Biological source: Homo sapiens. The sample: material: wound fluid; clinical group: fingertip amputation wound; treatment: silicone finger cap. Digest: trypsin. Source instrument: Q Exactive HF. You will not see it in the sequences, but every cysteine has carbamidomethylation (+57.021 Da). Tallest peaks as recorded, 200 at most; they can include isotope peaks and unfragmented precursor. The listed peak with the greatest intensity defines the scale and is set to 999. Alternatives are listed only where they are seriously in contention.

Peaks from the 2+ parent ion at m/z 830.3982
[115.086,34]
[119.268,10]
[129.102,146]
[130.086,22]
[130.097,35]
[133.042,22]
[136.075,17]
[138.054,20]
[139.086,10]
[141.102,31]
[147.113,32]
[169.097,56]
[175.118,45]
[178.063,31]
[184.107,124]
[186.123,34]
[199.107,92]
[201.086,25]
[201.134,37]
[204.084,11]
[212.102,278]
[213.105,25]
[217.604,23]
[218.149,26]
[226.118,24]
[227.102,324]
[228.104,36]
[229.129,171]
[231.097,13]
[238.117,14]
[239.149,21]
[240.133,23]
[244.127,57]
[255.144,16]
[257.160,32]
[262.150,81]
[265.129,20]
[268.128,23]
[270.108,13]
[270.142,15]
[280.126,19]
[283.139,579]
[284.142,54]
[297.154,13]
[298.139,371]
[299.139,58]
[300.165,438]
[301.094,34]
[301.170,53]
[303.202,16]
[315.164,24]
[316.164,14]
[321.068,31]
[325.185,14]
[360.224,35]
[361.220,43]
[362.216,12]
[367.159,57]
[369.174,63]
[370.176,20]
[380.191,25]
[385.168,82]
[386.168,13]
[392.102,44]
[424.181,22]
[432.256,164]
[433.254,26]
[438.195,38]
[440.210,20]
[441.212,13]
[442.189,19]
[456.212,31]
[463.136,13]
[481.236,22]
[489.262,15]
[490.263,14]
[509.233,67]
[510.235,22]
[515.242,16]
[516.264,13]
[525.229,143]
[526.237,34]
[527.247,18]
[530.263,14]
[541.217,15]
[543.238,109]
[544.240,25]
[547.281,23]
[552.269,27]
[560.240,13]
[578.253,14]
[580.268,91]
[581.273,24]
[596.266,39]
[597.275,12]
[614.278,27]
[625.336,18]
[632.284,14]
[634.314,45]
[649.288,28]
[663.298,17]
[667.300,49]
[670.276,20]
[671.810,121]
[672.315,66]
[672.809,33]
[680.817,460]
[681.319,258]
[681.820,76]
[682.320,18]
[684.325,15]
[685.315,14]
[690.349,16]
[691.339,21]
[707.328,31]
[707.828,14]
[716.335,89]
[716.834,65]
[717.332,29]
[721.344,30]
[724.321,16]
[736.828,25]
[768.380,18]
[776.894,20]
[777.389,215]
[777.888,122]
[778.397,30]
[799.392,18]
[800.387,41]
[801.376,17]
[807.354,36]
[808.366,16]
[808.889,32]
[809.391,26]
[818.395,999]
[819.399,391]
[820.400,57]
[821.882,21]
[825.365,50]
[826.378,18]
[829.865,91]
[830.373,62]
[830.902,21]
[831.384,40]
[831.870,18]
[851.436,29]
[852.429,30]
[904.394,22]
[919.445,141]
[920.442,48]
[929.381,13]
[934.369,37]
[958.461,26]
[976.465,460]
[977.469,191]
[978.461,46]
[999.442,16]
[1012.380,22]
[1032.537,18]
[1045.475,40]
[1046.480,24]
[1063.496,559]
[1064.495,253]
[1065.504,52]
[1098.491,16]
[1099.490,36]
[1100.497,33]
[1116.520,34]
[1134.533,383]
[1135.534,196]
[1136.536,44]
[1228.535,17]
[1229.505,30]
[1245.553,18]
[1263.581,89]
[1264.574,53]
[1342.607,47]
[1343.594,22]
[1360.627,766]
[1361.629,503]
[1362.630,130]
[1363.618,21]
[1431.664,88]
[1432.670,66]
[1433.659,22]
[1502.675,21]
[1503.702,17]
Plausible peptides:
- R(cit)AAPEASGTPSSDAVSR (0.90)
PTMs: citrullination on R1; Chemical formula: C66H110N22O28; Calculated mass: 1658.7860 Da; Precursor error: -2.5 ppm; Matched intensity: 77%; Protein's organism: Homo sapiens; Neutral mass: 1658.782 Da
Fragment assignments: 175.118 y1 | 262.150 y2 | 361.220 y3 | 432.256 y4 | 547.281 y5 | 634.314 y6 | 721.344 y7 | 818.395 y8 | 919.445 y9 | 976.465 y10 | 1063.496 y11 | 1134.533 y12 | 1263.581 y13 | 1360.627 y14 | 680.817 y14(2+) | 1431.664 y15 | 716.335 y15(2+) | 229.129 b2 | 300.165 b3 | 684.325 b7 | 1228.535 b13 | 800.387 y8-18 | 801.376 y8-17 | 958.461 y10-18 | 1116.520 y12-18 | 1342.607 y14-18 | 1343.594 y14-17 | 671.810 y14-18(2+) | 707.328 y15-18(2+) | 212.102 b2-17 | 283.139 b3-17 | 380.191 b4-17 | 509.233 b5-17 | 580.268 b6-17 | 667.300 b7-17 | 724.321 b8-17 | 825.365 b9-17 | 130.097 a1 | 201.134 a2 | 821.882 parent-17(2+) | 141.102 internal-AP-28 | 169.097 internal-AP | 199.107 internal-TP | 201.086 internal-EA | 227.102 internal-PE | 240.133 internal-AAP | 280.126 internal-APE-18 | 298.139 internal-APE | 369.174 internal-AAPE | 385.168 internal-PEAS | 442.189 internal-PEASG | 543.238 internal-PEASGT | 213.105 b2-17 13C | 228.104 internal-PE 13C | 284.142 b3-17 13C | 299.139 internal-APE 13C | 301.170 b3 13C | 370.176 internal-AAPE 13C | 386.168 internal-PEAS 13C | 510.235 b5-17 13C | 544.240 internal-PEASGT 13C | 581.273 b6-17 13C | 672.315 y14-18(2+) 13C | 681.319 y14(2+) 13C | 681.820 y14(2+) 13C2 | 682.320 y14(2+) 13C3 | 707.828 y15-18(2+) 13C | 716.834 y15(2+) 13C | 717.332 y15(2+) 13C2 | 819.399 y8 13C | 820.400 y8 13C2 | 920.442 y9 13C | 977.469 y10 13C | 1064.495 y11 13C | 1065.504 y11 13C2 | 1135.534 y12 13C | 1136.536 y12 13C2 | 1264.574 y13 13C | 1361.629 y14 13C | 1362.630 y14 13C2 | 1432.670 y15 13C